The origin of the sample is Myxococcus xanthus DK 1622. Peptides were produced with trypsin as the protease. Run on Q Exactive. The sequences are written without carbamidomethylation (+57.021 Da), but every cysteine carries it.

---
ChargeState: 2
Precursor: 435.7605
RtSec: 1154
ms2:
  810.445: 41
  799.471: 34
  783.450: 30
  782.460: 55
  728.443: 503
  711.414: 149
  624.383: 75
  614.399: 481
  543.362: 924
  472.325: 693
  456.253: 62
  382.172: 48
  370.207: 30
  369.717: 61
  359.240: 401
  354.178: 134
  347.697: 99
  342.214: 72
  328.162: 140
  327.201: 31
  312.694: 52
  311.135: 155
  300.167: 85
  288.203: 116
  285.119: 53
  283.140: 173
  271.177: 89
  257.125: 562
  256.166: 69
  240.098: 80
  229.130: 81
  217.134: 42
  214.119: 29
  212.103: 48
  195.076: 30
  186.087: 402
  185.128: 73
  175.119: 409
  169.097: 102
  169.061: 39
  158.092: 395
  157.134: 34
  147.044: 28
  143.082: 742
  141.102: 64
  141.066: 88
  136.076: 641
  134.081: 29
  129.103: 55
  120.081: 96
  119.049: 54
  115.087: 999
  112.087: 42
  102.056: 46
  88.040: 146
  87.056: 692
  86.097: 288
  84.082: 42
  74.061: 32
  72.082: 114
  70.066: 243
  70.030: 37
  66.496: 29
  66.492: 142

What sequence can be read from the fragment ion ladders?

For precursor m/z 435.7605 and charge 2+: neutral mass 869.506 Da.

The y ions, taken from the C-terminus, build up from water plus a proton (19.018):
y1 175.119: +156.101 = R
y2 288.203: +113.084 = L/I
y3 359.240: +71.037 = A
y4 472.325: +113.085 = L/I
y5 543.362: +71.037 = A
y6 614.399: +71.037 = A
y7 728.443: +114.044 = N
Intact peptide (MH+) less the final y ion: 142.07 = a gap consistent with A + A

b series, read from the N-terminus, starting from a proton (1.007):
b2 143.082: +142.075 = a gap consistent with A + A
b3 257.125: +114.043 = N
b4 328.162: +71.037 = A

That gives (142.075 Da)NAALALR; these steps do not settle the rest. Any L could be I.

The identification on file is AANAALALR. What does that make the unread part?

The gap of 142.075 is AA, calculated 142.074.
The peptide's calculated mass is 869.508 Da.

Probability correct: 0.99
Peak identities: Imm-L/I at 86.097 | Imm-N at 87.056 | Imm-R-NH3 at 112.087 | a2 at 115.087 | b2 at 143.082 | int. AL-CO at 157.134 | y1-NH3 at 158.092 | y1 at 175.119 | int. AL at 185.128 | int. AN at 186.087 | a3 at 229.130 | b3-NH3 at 240.098 | int. AAL at 256.166 | b3 at 257.125 | y2-NH3 at 271.177 | y2 at 288.203 | a4 at 300.167 | b4-NH3 at 311.135 | int. AALA at 327.201 | b4 at 328.162 | y3-NH3 at 342.214 | y3 at 359.240 | int. NAAL at 370.207 | b5-NH3 at 382.172 | y4 at 472.325 | y5 at 543.362 | y6 at 614.399 | y7-NH3 at 711.414 | y7 at 728.443 | y8-NH3 at 782.460